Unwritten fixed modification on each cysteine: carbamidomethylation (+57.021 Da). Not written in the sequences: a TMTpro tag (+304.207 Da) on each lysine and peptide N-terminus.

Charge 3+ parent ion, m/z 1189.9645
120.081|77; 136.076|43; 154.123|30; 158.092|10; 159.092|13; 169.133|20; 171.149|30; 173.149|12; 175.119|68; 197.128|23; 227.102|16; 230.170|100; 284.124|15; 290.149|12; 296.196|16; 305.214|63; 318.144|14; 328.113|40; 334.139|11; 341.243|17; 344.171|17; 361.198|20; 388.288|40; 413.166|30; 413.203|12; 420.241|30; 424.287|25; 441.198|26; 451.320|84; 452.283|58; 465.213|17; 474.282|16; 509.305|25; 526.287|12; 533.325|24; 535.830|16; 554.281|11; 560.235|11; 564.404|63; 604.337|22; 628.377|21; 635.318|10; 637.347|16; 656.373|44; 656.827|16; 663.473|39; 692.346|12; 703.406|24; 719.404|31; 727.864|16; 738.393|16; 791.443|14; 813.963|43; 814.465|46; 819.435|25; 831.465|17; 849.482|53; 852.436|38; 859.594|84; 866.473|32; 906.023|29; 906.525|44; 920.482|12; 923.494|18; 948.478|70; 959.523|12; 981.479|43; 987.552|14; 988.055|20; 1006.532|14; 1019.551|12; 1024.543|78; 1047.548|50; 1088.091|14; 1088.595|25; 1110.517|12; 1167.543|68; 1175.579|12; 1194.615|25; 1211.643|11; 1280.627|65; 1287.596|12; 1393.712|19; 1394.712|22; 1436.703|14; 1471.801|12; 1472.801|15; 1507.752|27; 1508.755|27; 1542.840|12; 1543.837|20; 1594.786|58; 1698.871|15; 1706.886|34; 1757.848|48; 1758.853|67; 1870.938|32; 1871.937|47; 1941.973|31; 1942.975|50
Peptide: FGFYEVFKALYSNILGEENTYLWR (confident, 99%)
Chemical formula: C159[13C]14H249N33[15N]4O44
Precursor error: -0.5 ppm
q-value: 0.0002
Source protein: Solute carrier family 25 member 3 (Slc25a3, Q8VEM8)
Position in protein: 133-156
Measured neutral mass: 3566.872 Da
Peaks accounted for:
y(1): 175.12
y(2): 361.20
y(3): 474.28
y(4): 637.35
y(5): 738.39
y(6): 852.44
y(7): 981.48
y(8): 1110.52
y(9): 1167.54
y(10): 1280.63
y(11): 1393.71
y(12): 1507.75
y(13): 1594.79
y(14): 1757.85
y(15): 1870.94
y(16): 1941.97
b(1): 452.28
b(2): 509.31
b(3): 656.37
b(4): 819.44
b(5): 948.48
b(6): 1047.55
b(7): 1194.62
b(8)(2+): 813.96
b(9)(2+): 849.48
b(10)(2+): 906.02
b(11)(2+): 987.55
b(13)(2+): 1088.09
y(1)-NH3: 158.09
y(2)-NH3: 344.17
a(1): 424.29
a(3): 628.38
a(4): 791.44
a(5): 920.48
a(6): 1019.55
imm F: 120.08
imm Y: 136.08
imm W: 159.09
cleaved tag: 305.21
b(8)(2+)+i: 814.47
b(10)(2+)+i: 906.53
b(11)(2+)+i: 988.06
b(13)(2+)+i: 1088.60
y(11)+i: 1394.71
y(12)+i: 1508.76
y(14)+i: 1758.85
y(15)+i: 1871.94
y(16)+i: 1942.98

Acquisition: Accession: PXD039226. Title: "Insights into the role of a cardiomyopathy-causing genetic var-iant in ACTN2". Source organism: Mus musculus. Conditions of this sample: strain: C57BL/6J; material: embryonic heart ventricle; time: embryonic day 15.5; multiplexed genotypes: wild type and homozygous Actn2 p.Met228Thr (6 each). The digest was prepared with trypsin. Recorded on Q Exactive HF.